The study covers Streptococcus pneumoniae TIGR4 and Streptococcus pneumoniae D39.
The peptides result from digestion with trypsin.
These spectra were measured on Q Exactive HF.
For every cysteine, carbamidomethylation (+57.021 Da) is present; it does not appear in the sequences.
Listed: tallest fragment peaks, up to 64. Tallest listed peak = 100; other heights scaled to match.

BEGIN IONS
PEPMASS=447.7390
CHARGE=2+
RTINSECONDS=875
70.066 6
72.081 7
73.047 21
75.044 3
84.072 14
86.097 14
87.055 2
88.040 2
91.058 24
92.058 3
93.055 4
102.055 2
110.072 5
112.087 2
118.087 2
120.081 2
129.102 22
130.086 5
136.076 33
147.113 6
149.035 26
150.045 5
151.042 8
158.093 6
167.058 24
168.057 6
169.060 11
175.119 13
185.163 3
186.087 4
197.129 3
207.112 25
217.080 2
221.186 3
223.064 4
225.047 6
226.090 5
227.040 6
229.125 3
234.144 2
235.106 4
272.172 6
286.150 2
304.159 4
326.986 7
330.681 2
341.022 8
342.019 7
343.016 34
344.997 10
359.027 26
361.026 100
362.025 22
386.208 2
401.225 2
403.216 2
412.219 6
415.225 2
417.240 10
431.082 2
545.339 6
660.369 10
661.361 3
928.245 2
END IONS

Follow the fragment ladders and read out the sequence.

The neutral mass of the precursor (m/z 447.7390, 2+) is 893.463 Da.

The y-ion series, read from the C-terminus, with a start of 19.018 (water plus a proton):
y1 175.119: +156.101 = R
y2 304.159: +129.040 = E
y3 417.240: +113.081 = L/I
y4 545.339: +128.099 = K
y5 660.369: +115.030 = D
Interval from the last y ion to the full peptide (MH+): 234.10 = a gap that could be A + Y, or F + S, or H + P

Partial sequence: <gap 234.10>DKLER. L stands for leucine or isoleucine, which have the same mass.

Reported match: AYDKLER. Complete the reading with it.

234.10: AY, 234.100 by calculation
Whole peptide: calculated 893.461 Da, measured 893.463.

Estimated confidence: 0.99
Ion assignments:
- imm(Y), 136.076
- a2, 207.112
- imm(L/I), 86.097
- y1, 175.119
- y5, 660.369
- y3, 417.240
- y6++, 412.219
- y4, 545.339
- y1-NH3, 158.093
- y2, 304.159
- b2, 235.106
- imm(E), 102.055
- y5++, 330.681
- imm(R-NH3), 112.087
- y2-H2O, 286.150
- y6-H2O++, 403.216
- imm(D), 88.040